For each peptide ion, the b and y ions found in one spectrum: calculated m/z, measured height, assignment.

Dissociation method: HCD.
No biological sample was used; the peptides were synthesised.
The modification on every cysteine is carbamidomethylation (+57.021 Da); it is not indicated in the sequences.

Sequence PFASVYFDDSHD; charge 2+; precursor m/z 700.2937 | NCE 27
[134.045, 70] <y1>
[245.128, 829] <b2>
[271.104, 200] <y2>
[316.166, 569] <b3>
[358.136, 190] <y3>
[403.198, 270] <b4>
[473.163, 130] <y4>
[502.266, 120] <b5>
[588.190, 230] <y5>
[665.329, 80] <b6>
[735.258, 370] <y6>
[898.321, 979] <y7>
[997.390, 290] <y8>
[1084.422, 599] <y9>
[1155.459, 999] <y10>
[1302.527, 280] <y11>

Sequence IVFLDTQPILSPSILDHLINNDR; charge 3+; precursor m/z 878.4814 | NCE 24
[175.119, 30] <y1>
[213.160, 224] <b2>
[360.228, 253] <b3>
[473.312, 60] <b4>
[518.232, 30] <y4>
[588.339, 89] <b5>
[631.316, 15] <y5>
[689.387, 60] <b6>
[703.873, 60] <y12(2+)>
[747.389, 104] <y13(2+)>
[803.931, 75] <y14(2+)>
[817.445, 134] <b7>
[860.473, 30] <y15(2+)>
[881.459, 30] <y7>
[908.999, 999] <y16(2+)>
[973.029, 45] <y17(2+)>
[1023.553, 104] <y18(2+)>
[1081.066, 149] <y19(2+)>
[1137.608, 60] <y20(2+)>
[1211.142, 75] <y21(2+)>
[1406.739, 45] <y12>
[1493.771, 30] <y13>

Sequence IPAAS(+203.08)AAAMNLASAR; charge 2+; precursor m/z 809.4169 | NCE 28
[175.119, 80] <y1>
[211.144, 360] <b2>
[282.181, 250] <b3>
[333.188, 150] <y3>
[353.218, 330] <b4>
[404.225, 100] <y4>
[631.352, 290] <y6>
[762.393, 420] <y7>
[833.430, 789] <y8>
[904.467, 999] <y9>
[975.504, 529] <y10>
[1407.690, 90] <y13>

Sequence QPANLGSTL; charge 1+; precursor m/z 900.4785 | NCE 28
[226.119, 214] <b2>
[233.150, 143] <y2>
[297.156, 428] <b3>
[320.182, 71] <y3>
[377.203, 143] <y4>
[411.199, 571] <b4>
[490.287, 500] <y5>
[524.283, 999] <b5>
[581.304, 428] <b6>
[604.330, 428] <y6>
[668.336, 357] <b7>
[675.367, 214] <y7>
[769.384, 642] <b8>
[772.420, 714] <y8>

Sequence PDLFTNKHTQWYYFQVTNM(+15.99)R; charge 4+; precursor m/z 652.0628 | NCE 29
[175.119, 60] <y1>
[213.087, 210] <b2>
[269.126, 120] <y4(2+)>
[318.660, 70] <y5(2+)>
[322.154, 70] <y2>
[326.171, 170] <b3>
[436.197, 230] <y3>
[456.224, 40] <y7(2+)>
[473.239, 509] <b4>
[511.249, 70] <b12(3+)>
[537.245, 999] <y4>
[565.604, 80] <b13(3+)>
[591.799, 90] <b10(2+)>
[619.287, 30] <y9(2+)>
[636.313, 849] <y5>
[684.838, 160] <b11(2+)>
[764.372, 310] <y6>
[766.370, 569] <b12(2+)>
[847.902, 719] <b13(2+)>
[911.440, 80] <y7>
[921.436, 240] <b14(2+)>
[985.465, 170] <b15(2+)>

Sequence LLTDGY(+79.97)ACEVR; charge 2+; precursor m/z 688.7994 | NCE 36
[175.119, 400] <y1>
[227.175, 410] <b2>
[274.187, 350] <y2>
[328.223, 50] <b3>
[403.230, 140] <y3>
[467.678, 70] <y7(2+)>
[525.192, 20] <y8(2+)>
[563.261, 260] <y4>
[575.715, 20] <y9(2+)>
[634.298, 490] <y5>
[877.327, 170] <y6>
[934.349, 999] <y7>
[1049.376, 599] <y8>
[1150.423, 809] <y9>
[1263.508, 60] <y10>

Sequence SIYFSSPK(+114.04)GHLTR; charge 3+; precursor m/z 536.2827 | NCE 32
[175.119, 60] <y1>
[201.123, 210] <b2>
[276.167, 70] <y2>
[364.187, 70] <b3>
[389.251, 60] <y3>
[413.238, 30] <y6(2+)>
[461.764, 999] <y7(2+)>
[505.281, 360] <y8(2+)>
[526.310, 60] <y4>
[548.797, 370] <y9(2+)>
[583.331, 210] <y5>
[622.331, 290] <y10(2+)>
[703.862, 290] <y11(2+)>
[825.469, 60] <y6>
[922.522, 320] <y7>
[1009.554, 90] <y8>
[1096.586, 180] <y9>
[1243.654, 10] <y10>

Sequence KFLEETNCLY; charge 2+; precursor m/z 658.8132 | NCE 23
[182.081, 490] <y1>
[276.171, 20] <b2>
[295.165, 210] <y2>
[389.255, 80] <b3>
[431.719, 70] <b7(2+)>
[455.196, 70] <y3>
[511.734, 749] <b8(2+)>
[518.297, 100] <b4>
[568.276, 230] <b9(2+)>
[569.239, 30] <y4>
[647.340, 100] <b5>
[670.286, 50] <y5>
[748.388, 80] <b6>
[799.329, 40] <y6>
[862.430, 180] <b7>
[928.372, 50] <y7>
[1022.461, 999] <b8>
[1041.456, 20] <y8>
[1135.545, 709] <b9>